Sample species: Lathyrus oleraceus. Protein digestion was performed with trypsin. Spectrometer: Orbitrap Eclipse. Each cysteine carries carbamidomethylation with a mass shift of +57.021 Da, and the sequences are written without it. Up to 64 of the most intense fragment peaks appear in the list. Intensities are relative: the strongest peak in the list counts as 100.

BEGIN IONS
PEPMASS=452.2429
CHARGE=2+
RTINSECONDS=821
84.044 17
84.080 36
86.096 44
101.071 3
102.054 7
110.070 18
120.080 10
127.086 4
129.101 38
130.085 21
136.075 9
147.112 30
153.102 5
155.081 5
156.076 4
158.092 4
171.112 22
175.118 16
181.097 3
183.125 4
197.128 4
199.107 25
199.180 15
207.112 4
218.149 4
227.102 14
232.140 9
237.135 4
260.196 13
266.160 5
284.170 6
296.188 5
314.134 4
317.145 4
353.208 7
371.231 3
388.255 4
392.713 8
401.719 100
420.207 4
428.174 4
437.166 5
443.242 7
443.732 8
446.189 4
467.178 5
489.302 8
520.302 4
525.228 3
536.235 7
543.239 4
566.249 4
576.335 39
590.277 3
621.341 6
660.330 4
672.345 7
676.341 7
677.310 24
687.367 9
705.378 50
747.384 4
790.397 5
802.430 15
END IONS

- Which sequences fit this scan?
  TPESTQLK - very high, 99%

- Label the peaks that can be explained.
    84.044 Imm-E-H2O
  84.080 Imm-K-NH3
  86.096 Imm-L/I
  101.071 Imm-Q
  102.054 Imm-E
  129.101 y1-H2O
  130.085 y1-NH3
  147.112 y1
  171.112 a2
  181.097 b2-H2O
  199.107 b2
  227.102 PE internal
  260.196 y2
  314.134 PES internal
  317.145 STQ internal
  371.231 y3-NH3
  388.255 y3
  392.713 y7-H2O(2+)
  401.719 y7(2+)
  443.242 precursor-H2O(2+)
  443.732 precursor-NH3(2+)
  446.189 ESTQ internal
  489.302 y4
  543.239 PESTQ internal
  576.335 y5
  687.367 y6-H2O
  705.378 y6
  802.430 y7

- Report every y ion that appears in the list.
  y1, y2, y3, y4, y5, y6 and y7.

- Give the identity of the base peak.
  Peak m/z 401.719 -> y7(2+): the last 7 residues (PESTQLK), charge 2+.

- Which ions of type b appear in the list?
  b2.

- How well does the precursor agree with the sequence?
  A theoretical m/z of 452.2427 puts the error at +0.4 ppm.